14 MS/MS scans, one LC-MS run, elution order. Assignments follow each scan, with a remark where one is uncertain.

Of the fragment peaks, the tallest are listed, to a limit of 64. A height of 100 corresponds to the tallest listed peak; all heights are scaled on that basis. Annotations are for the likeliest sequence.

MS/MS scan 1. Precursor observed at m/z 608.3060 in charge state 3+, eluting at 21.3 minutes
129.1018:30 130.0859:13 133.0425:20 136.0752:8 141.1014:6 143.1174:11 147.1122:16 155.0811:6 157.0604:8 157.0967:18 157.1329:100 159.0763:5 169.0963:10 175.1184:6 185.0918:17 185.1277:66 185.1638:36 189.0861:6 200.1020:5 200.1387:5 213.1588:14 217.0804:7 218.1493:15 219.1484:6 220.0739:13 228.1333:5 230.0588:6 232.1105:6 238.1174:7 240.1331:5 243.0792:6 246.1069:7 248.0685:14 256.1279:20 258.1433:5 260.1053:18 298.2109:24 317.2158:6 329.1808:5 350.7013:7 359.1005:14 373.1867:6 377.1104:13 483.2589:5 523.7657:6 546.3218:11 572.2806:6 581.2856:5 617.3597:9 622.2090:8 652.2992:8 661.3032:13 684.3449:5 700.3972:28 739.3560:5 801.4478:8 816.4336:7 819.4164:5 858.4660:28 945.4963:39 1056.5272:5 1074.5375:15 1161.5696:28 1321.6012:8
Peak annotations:
| m/z | ion |
|---|---|
| 129.1018 | y1-H2O+ |
| 130.0859 | y1-NH3+ |
| 147.1122 | y1+ |
| 157.0967 | a2+ |
| 185.0918 | b2+ |
| 228.1333 | a3+ |
| 238.1174 | b3-H2O+ |
| 256.1279 | b3+ |
| 258.1433 | y2-NH3+ |
| 739.3560 | y14-NH3++ |
| 816.4336 | y7+ |
Top hit: SPAAQAEGGVHGLHSFQK with an M+2 precursor
Est. probability: 0.50
Alternative assignments: SPAAQ[+0.9840]AEGGVHGLHSFQK with an M+1 precursor [0.05]; anything else [0.45]
Either deamidation, or the instrument picked a heavier isotope.

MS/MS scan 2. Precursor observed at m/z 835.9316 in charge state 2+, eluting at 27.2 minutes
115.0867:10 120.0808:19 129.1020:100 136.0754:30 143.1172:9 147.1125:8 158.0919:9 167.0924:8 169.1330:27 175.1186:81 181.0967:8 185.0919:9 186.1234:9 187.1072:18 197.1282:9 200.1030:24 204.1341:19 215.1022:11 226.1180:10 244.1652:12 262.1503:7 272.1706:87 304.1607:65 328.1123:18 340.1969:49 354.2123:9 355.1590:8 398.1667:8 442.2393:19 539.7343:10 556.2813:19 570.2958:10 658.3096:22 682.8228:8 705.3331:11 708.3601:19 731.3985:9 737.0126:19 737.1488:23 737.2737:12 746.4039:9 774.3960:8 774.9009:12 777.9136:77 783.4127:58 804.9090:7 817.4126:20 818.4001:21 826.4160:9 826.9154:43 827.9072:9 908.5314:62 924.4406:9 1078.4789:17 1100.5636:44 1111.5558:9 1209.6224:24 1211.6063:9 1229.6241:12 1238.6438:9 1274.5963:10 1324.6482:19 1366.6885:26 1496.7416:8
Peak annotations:
| m/z | ion |
|---|---|
| 158.0919 | y1-NH3+ |
| 175.1186 | y1+ |
| 187.1072 | a2+ |
| 215.1022 | b2+ |
| 304.1607 | y2+ |
| 355.1590 | PQE internal |
| 442.2393 | b4+ |
| 570.2958 | b5+ |
| 746.4039 | y6+ |
| 777.9136 | y13++ |
| 826.4160 | precursor-H2O++ |
| 826.9154 | precursor-NH3++ |
| 1100.5636 | y9+ |
| 1366.6885 | b12+ |
Top hit: DVARQPQELTVEER with an M+1 precursor
Est. probability: 0.99
Modified residues: none
Protein: 14-3-3 domain-containing protein (PTTT1_LOCUS22223, A0A8J9X2B9)
Taxon: Phaeodactylum tricornutum
Residues the ladder does not order: A3-R4, P6-E8, L9-E12

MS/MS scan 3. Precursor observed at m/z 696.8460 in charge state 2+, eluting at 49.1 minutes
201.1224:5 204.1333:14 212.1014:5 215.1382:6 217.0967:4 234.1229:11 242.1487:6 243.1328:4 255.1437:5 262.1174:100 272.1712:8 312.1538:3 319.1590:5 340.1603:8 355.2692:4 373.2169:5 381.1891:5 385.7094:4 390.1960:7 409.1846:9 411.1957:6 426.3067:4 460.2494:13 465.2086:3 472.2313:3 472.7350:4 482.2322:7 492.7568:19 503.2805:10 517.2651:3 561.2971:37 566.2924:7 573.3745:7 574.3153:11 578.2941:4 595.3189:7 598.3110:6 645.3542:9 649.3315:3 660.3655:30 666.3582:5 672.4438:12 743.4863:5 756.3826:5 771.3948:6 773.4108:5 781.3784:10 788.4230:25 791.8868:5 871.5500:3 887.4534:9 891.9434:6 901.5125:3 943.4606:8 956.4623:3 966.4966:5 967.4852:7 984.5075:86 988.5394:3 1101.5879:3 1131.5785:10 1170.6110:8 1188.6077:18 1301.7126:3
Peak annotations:
| m/z | ion |
|---|---|
| 204.1333 | y2+ |
| 212.1014 | PN internal |
| 234.1229 | a2+ |
| 262.1174 | b2+ |
| 319.1590 | y3+ |
| 340.1603 | PNQ internal |
| 381.1891 | a3+ |
| 390.1960 | y4+ |
| 409.1846 | b3+ |
| 411.1957 | PNQA internal |
| 482.2322 | PNQAA internal |
| 492.7568 | y10++ |
| 503.2805 | y5+ |
| 566.2924 | y11++ |
| 574.3153 | y6+ |
| 595.3189 | PNQAAL internal |
| 645.3542 | y7+ |
| 756.3826 | y8-NH3+ |
| 773.4108 | y8+ |
| 887.4534 | y9+ |
| 966.4966 | y10-H2O+ |
| 967.4852 | y10-NH3+ |
| 984.5075 | y10+ |
| 1131.5785 | y11+ |
Top hit: [+57.0215]-FGFPNQAALADGK
Est. probability: 0.75
Alternative assignments: anything else [0.25]

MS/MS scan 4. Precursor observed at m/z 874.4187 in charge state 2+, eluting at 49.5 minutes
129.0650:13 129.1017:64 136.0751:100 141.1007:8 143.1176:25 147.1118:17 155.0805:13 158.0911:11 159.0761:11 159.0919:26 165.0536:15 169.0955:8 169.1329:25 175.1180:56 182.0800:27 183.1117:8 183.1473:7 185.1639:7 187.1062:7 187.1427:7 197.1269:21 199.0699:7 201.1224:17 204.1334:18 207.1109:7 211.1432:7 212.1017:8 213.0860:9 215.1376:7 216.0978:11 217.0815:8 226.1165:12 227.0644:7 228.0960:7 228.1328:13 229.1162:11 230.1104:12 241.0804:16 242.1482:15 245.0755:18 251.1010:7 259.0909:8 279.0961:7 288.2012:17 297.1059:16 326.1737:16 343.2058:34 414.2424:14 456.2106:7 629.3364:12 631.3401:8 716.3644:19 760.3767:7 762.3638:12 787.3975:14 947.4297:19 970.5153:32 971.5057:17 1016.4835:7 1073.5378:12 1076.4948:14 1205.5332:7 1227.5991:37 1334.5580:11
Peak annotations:
| m/z | ion |
|---|---|
| 129.1017 | y1-H2O+ |
| 147.1118 | y1+ |
| 159.0761 | b2+ |
| 201.1224 | y2-NH3+ |
| 228.0960 | b3-H2O+ |
| 631.3401 | y5+ |
| 760.3767 | y6+ |
| 970.5153 | y8+ |
| 1227.5991 | y10+ |
Top hit: GTSFGAPC[+57.0215]PLENE[+57.0215]LAK
Est. probability: 0.35
Alternative assignments: anything else [0.65]

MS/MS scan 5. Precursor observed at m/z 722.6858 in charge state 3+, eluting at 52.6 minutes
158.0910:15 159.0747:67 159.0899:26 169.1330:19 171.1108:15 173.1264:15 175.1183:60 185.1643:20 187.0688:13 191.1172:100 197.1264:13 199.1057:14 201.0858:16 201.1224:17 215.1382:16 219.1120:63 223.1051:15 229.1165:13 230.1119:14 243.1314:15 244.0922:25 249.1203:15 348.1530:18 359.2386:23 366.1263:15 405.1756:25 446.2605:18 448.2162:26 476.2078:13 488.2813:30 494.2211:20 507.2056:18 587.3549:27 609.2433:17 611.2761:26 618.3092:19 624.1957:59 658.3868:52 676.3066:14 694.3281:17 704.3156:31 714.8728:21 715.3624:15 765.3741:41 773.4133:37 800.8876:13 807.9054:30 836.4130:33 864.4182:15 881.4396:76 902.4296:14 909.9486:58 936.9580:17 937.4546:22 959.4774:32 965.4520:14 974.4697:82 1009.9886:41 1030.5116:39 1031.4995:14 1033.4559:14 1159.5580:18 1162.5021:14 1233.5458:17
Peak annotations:
| m/z | ion |
|---|---|
| 158.0910 | y1-NH3+ |
| 159.0747 | GE-CO internal |
| 171.1108 | AV internal |
| 175.1183 | y1+ |
| 187.0688 | GE internal |
| 191.1172 | a2+ |
| 201.0858 | AE internal |
| 201.1224 | VE-CO internal |
| 215.1382 | IE-CO internal |
| 219.1120 | b2+ |
| 229.1165 | VE internal |
| 243.1314 | IE internal |
| 244.0922 | AD[+57.0215] internal |
| 348.1530 | b3+ |
| 359.2386 | y3+ |
| 488.2813 | y4+ |
| 587.3549 | y5+ |
| 658.3868 | y6+ |
| 714.8728 | y13++ |
| 773.4133 | y7+ |
| 836.4130 | y15++ |
| 909.9486 | y16++ |
| 959.4774 | y9+ |
| 974.4697 | y17++ |
| 1009.9886 | y18++ |
| 1030.5116 | y10+ |
| 1159.5580 | y11+ |
Top hit: FAEFAD[+57.0215]RIEAGEDAVEIAR
Est. probability: 0.50
Alternative assignments: FAE[+57.0215]FADRIEAGEDAVEIAR [0.25]; anything else [0.25]
The site of the modification is ambiguous.

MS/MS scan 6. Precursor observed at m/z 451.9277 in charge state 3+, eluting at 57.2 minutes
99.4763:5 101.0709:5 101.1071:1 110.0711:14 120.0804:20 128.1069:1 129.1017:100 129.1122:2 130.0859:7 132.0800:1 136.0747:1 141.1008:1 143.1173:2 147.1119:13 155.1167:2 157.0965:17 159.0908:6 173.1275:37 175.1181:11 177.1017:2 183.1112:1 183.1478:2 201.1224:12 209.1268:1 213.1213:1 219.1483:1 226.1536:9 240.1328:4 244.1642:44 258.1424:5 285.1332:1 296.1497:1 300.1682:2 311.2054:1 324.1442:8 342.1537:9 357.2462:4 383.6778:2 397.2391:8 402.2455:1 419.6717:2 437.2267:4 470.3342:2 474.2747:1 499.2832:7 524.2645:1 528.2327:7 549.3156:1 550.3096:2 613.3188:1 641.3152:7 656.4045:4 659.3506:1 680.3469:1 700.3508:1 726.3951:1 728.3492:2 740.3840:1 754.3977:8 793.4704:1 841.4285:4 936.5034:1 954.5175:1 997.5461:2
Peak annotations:
| m/z | ion |
|---|---|
| 101.1071 | Imm-K |
| 110.0711 | Imm-H |
| 120.0804 | Imm-F |
| 129.1017 | a2+ |
| 130.0859 | y1-NH3+ |
| 147.1119 | y1+ |
| 157.0965 | b2+ |
| 159.0908 | Imm-W |
| 173.1275 | VT-CO internal |
| 183.1112 | VT-H2O internal |
| 201.1224 | VT internal |
| 226.1536 | y2-H2O+ |
| 240.1328 | b3-H2O+ |
| 244.1642 | y2+ |
| 258.1424 | b3+ |
| 285.1332 | FH internal |
| 296.1497 | HW-CO internal |
| 300.1682 | WL internal |
| 324.1442 | HW internal |
| 342.1537 | GFH internal |
| 357.2462 | y3+ |
| 397.2391 | y6++ |
| 437.2267 | HWL internal |
| 470.3342 | y4+ |
| 499.2832 | y8++ |
| 528.2327 | GFHW internal |
| 550.3096 | HWLL internal |
| 656.4045 | y5+ |
| 680.3469 | b7-H2O+ |
| 793.4704 | y6+ |
| 997.5461 | y8+ |
Top hit: GVTVGFHWLLPK
Est. probability: 0.99
Modified residues: none
Protein: Uncharacterized protein (PHATRDRAFT_47811, B7G500)
Taxon: Phaeodactylum tricornutum
Residues the ladder does not order: G1-V2, G5-F6

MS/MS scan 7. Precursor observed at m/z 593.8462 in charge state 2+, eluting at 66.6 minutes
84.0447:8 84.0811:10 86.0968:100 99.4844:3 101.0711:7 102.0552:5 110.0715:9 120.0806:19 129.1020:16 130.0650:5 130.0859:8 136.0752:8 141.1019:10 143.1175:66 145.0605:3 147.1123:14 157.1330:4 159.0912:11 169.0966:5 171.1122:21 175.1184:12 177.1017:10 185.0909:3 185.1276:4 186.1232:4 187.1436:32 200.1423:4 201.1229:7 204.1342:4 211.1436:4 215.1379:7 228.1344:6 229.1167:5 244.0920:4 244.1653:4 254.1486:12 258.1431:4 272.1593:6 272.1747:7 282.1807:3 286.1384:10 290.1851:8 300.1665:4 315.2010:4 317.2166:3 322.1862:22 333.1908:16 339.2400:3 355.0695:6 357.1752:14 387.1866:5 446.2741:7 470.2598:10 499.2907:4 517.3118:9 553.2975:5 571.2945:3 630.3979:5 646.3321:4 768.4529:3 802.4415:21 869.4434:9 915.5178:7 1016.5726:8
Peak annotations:
| m/z | ion |
|---|---|
| 84.0811 | Imm-K-NH3 |
| 86.0968 | Imm-L/I |
| 129.1020 | y1-H2O+ |
| 130.0859 | y1-NH3+ |
| 143.1175 | a2+ |
| 147.1123 | y1+ |
| 157.1330 | IA-CO internal |
| 159.0912 | Imm-W |
| 171.1122 | b2+ |
| 185.1276 | IA internal |
| 187.1436 | IT-CO internal |
| 215.1379 | IT internal |
| 244.1653 | a3+ |
| 254.1486 | b3-H2O+ |
| 258.1431 | ID[+57.0215]-CO internal |
| 272.1593 | b3+ |
| 286.1384 | ID[+57.0215] internal |
| 333.1908 | y2+ |
| 357.1752 | D[+57.0215]IA internal |
| 387.1866 | TID[+57.0215] internal |
| 446.2741 | y3+ |
| 470.2598 | ID[+57.0215]IA internal |
| 517.3118 | y4+ |
| 630.3979 | y5+ |
| 802.4415 | y6+ |
| 915.5178 | y7+ |
| 1016.5726 | y8+ |
Top hit: GITID[+57.0215]IALWK
Est. probability: 0.90
Modified residues: carbamidomethylation on D5
Protein: Elongation factor 1 alpha (Q5EUA2)
Taxon: Phaeodactylum tricornutum
Residues the ladder does not order: G1-I2

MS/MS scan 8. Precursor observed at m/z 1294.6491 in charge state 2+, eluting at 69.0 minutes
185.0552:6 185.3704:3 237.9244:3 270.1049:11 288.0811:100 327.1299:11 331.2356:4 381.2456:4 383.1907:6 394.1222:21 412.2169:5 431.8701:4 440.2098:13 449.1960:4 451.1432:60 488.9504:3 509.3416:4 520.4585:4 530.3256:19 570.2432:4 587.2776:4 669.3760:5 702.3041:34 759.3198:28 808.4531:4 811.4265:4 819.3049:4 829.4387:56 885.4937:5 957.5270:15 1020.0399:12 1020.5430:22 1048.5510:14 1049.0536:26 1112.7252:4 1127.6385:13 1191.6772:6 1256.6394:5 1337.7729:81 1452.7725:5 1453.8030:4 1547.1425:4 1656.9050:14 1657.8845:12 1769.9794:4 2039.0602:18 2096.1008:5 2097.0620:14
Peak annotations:
| m/z | ion |
|---|---|
| 270.1049 | PGD internal |
| 288.0811 | b2+ |
| 331.2356 | y3+ |
| 381.2456 | PLGL internal |
| 383.1907 | PGDI internal |
| 440.2098 | PGDIG internal |
| 451.1432 | b3+ |
| 509.3416 | PLGLK internal |
| 530.3256 | y5+ |
| 587.2776 | PGDIGF internal |
| 811.4265 | y8-H2O+ |
| 819.3049 | b7+ |
| 829.4387 | y8+ |
| 885.4937 | y17++ |
| 957.5270 | y9+ |
| 1020.0399 | y20++ |
| 1020.5430 | y20++ iso1 |
| 1127.6385 | y11+ |
| 1337.7729 | y13+ |
| 1656.9050 | y16+ |
| 1769.9794 | y17+ |
| 2039.0602 | y20+ |
Top hit: [+57.0215]-DDYVPGDIGFDPLGLKPSDAQALK
Est. probability: 0.15
Alternative assignments: DD[+57.0215]YVPGDIGFDPLGLKPSDAQALK [0.15]; D[+57.0215]DYVPGDIGFDPLGLKPSDAQALK [0.10]; anything else [0.60]
The site of the modification is ambiguous.

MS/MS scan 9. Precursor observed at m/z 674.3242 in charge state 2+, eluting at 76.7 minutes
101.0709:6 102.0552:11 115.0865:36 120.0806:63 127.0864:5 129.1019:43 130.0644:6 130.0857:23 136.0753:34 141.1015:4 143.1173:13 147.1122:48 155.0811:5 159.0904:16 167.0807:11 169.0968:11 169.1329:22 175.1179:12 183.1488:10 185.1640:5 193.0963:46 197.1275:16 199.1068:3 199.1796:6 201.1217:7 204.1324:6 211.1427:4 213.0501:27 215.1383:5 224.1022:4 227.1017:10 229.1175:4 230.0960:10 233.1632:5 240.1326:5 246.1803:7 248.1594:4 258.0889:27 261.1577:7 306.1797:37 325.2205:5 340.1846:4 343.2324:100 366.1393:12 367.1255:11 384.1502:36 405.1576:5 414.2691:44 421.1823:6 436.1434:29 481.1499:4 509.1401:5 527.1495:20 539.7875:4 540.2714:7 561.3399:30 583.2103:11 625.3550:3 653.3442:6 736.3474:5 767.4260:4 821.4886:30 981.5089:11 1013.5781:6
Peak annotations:
| m/z | ion |
|---|---|
| 120.0806 | Imm-F |
| 127.0864 | GP-CO internal |
| 129.1019 | y1-H2O+ |
| 130.0857 | y1-NH3+ |
| 141.1015 | AP-CO internal |
| 147.1122 | y1+ |
| 155.0811 | GP internal |
| 169.0968 | AP internal |
| 169.1329 | PV-CO internal |
| 197.1275 | PV internal |
| 213.0501 | b2+ |
| 230.0960 | PC[+57.0215]-CO internal |
| 233.1632 | FL-CO internal |
| 246.1803 | y2+ |
| 258.0889 | PC[+57.0215] internal |
| 261.1577 | FL internal |
| 325.2205 | y3-H2O+ |
| 343.2324 | y3+ |
| 367.1255 | b4+ |
| 405.1576 | PC[+57.0215]F internal |
| 414.2691 | y4+ |
| 509.1401 | b5-H2O+ |
| 527.1495 | b5+ |
| 539.7875 | y9++ |
| 561.3399 | y5+ |
| 736.3474 | PC[+57.0215]FLFA internal |
| 821.4886 | y7+ |
| 981.5089 | y8+ |
Top hit: DN[-17.0265]GPC[+57.0215]FLFAPVK
Est. probability: 0.75
Alternative assignments: anything else [0.25]

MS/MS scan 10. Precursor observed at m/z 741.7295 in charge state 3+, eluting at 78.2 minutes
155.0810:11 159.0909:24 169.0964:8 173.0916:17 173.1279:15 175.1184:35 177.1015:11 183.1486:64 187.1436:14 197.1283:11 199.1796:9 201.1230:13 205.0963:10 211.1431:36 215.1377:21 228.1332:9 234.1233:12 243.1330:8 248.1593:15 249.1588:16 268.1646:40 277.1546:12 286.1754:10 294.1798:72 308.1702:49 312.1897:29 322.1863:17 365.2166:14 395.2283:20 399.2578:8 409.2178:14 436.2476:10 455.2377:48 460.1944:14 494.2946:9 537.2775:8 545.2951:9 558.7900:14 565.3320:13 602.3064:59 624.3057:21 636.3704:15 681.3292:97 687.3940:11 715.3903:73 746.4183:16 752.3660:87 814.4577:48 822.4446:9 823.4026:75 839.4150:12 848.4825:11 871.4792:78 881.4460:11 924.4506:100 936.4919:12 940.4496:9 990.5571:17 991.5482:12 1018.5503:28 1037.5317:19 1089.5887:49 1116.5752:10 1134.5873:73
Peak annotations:
| m/z | ion |
|---|---|
| 155.0810 | TA-H2O internal |
| 169.0964 | AP internal |
| 173.0916 | TA internal |
| 175.1184 | y1+ |
| 177.1015 | GF-CO internal |
| 183.1486 | PL-CO internal |
| 187.1436 | LT-CO internal |
| 197.1283 | LT-H2O internal |
| 205.0963 | GF internal |
| 211.1431 | PL internal |
| 215.1377 | LT internal |
| 268.1646 | LTA-H2O internal |
| 286.1754 | LTA internal |
| 294.1798 | PLT-H2O internal |
| 308.1702 | b2+ |
| 312.1897 | PLT internal |
| 322.1863 | y2+ |
| 409.2178 | y3+ |
| 436.2476 | b7++ |
| 455.2377 | b3+ |
| 537.2775 | y4+ |
| 545.2951 | b9++ |
| 558.7900 | y11-H2O++ |
| 602.3064 | b4+ |
| 624.3057 | y5+ |
| 681.3292 | y6+ |
| 687.3940 | a5+ |
| 715.3903 | b5+ |
| 752.3660 | y7+ |
| 814.4577 | b6+ |
| 823.4026 | y8+ |
| 871.4792 | b7+ |
| 924.4506 | y9+ |
| 990.5571 | a8+ |
| 1018.5503 | b8+ |
| 1037.5317 | y10+ |
| 1089.5887 | b9+ |
| 1116.5752 | y11-H2O+ |
| 1134.5873 | y11+ |
Top hit: [+57.0215]-LHFFLVGFAPLTAAGSQSFR
Est. probability: 0.60
Alternative assignments: LH[+57.0215]FFLVGFAPLTAAGSQSFR [0.10]; anything else [0.30]
The site of the modification is ambiguous.

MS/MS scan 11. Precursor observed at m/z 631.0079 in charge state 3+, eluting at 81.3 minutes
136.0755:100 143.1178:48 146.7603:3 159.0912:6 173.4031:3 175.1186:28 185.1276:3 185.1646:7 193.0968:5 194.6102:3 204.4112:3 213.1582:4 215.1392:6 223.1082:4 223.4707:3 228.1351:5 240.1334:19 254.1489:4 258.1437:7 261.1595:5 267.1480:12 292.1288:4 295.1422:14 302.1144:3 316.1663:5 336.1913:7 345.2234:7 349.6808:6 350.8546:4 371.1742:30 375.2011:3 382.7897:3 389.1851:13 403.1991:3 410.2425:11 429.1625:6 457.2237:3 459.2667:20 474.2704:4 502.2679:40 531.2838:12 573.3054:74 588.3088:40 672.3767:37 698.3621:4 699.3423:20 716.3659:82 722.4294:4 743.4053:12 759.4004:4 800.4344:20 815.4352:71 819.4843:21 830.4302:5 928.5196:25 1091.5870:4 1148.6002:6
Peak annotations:
| m/z | ion |
|---|---|
| 136.0755 | Imm-Y |
| 143.1178 | a1+ |
| 175.1186 | y1+ |
| 185.1276 | LA internal |
| 185.1646 | LV-CO internal |
| 213.1582 | LV internal |
| 228.1351 | VQ internal |
| 240.1334 | b2-H2O+ |
| 258.1437 | b2+ |
| 292.1288 | AGY internal |
| 316.1663 | MLA internal |
| 345.2234 | y3+ |
| 349.6808 | y6-H2O++ |
| 371.1742 | b3-H2O+ |
| 389.1851 | b3+ |
| 403.1991 | SMLA internal |
| 459.2667 | y4+ |
| 474.2704 | a4+ |
| 502.2679 | b4+ |
| 573.3054 | b5+ |
| 588.3088 | y5+ |
| 672.3767 | b6+ |
| 698.3621 | y6-H2O+ |
| 699.3423 | y6-NH3+ |
| 716.3659 | y6+ |
| 743.4053 | b7+ |
| 800.4344 | b8+ |
| 815.4352 | y7+ |
| 928.5196 | y8+ |
| 1091.5870 | y9+ |
| 1148.6002 | y10+ |
Top hit: [+57.0215]-ISMLAVAGYLVQENGIR
Est. probability: 0.75
Alternative assignments: anything else [0.25]

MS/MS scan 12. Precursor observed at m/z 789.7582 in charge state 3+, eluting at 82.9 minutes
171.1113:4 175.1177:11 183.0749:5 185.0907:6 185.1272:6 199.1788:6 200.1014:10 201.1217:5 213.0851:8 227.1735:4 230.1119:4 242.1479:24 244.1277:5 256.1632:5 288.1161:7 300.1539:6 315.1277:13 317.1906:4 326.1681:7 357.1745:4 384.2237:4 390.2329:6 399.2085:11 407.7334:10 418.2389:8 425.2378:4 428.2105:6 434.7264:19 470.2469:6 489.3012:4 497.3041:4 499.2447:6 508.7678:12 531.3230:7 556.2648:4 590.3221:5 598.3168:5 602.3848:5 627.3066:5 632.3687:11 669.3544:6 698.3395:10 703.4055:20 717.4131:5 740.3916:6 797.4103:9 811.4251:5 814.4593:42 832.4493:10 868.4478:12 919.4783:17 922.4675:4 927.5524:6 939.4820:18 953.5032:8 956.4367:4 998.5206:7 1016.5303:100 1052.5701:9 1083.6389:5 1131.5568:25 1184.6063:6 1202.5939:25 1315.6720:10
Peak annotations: none
Top hit: no peptide assigned

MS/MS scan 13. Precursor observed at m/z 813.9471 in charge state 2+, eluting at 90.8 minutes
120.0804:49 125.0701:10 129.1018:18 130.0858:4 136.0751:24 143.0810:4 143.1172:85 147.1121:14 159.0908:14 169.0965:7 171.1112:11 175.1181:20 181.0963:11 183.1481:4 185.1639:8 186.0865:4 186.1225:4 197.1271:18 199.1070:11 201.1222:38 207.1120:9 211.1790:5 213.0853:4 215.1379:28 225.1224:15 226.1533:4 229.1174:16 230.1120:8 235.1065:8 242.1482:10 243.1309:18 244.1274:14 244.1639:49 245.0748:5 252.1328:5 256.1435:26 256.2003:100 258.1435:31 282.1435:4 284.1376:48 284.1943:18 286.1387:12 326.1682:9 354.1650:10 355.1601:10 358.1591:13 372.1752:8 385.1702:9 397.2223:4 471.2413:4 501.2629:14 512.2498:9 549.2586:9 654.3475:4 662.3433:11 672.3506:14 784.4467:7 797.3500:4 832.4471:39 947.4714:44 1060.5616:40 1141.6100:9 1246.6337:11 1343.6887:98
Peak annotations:
| m/z | ion |
|---|---|
| 129.1018 | y1-H2O+ |
| 130.0858 | y1-NH3+ |
| 147.1121 | y1+ |
| 215.1379 | a2+ |
| 225.1224 | b2-H2O+ |
| 226.1533 | y2-H2O+ |
| 243.1309 | b2+ |
| 244.1639 | y2+ |
| 354.1650 | b3-H2O+ |
| 372.1752 | b3+ |
| 654.3475 | y6-NH3+ |
| 784.4467 | y7+ |
| 1141.6100 | y10+ |
Top hit: ELELDELLQALDPK with an M+1 precursor
Est. probability: 0.50
Alternative assignments: anything else [0.50]

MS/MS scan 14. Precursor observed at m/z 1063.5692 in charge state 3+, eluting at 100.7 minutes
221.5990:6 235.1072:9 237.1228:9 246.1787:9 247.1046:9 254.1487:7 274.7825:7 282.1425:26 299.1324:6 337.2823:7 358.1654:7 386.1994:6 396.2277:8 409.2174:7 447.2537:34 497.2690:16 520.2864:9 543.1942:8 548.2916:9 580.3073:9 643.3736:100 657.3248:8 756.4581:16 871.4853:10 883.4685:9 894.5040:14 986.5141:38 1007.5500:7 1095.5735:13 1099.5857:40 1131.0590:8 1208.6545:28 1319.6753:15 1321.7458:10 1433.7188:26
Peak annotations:
| m/z | ion |
|---|---|
| 246.1787 | y2+ |
| 299.1324 | b3+ |
| 386.1994 | SVAQ internal |
| 447.2537 | y4+ |
| 497.2690 | PVSNV internal |
| 580.3073 | b6-H2O+ |
| 643.3736 | y6+ |
| 756.4581 | y7+ |
| 871.4853 | y8+ |
| 986.5141 | y9+ |
| 1095.5735 | b11+ |
| 1099.5857 | y10+ |
| 1208.6545 | b12+ |
| 1319.6753 | y12+ |
| 1321.7458 | b13+ |
| 1433.7188 | y13+ |
Top hit: NSPLSVAQQVALIYTGINGYLDDLPVSNVK
Est. probability: 0.90
Modified residues: none
Protein: ATP synthase subunit alpha, chloroplastic (atpA, A0T0F1)
Taxon: Phaeodactylum tricornutum
Residues the ladder does not order: N1-P3, L4-A11, Y14-I17, G19-Y20, P25-V26, S27-N28, V29-K30

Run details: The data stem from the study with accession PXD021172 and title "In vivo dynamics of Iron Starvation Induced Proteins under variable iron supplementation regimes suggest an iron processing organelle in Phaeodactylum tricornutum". The sample was obtained from Phaeodactylum tricornutum. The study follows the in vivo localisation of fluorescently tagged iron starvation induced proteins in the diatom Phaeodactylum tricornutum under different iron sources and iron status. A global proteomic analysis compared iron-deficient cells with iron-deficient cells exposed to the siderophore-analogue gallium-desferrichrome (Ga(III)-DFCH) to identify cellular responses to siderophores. Conditions of this sample: material: cells. The protease here was trypsin. Spectra from Q Exactive Plus.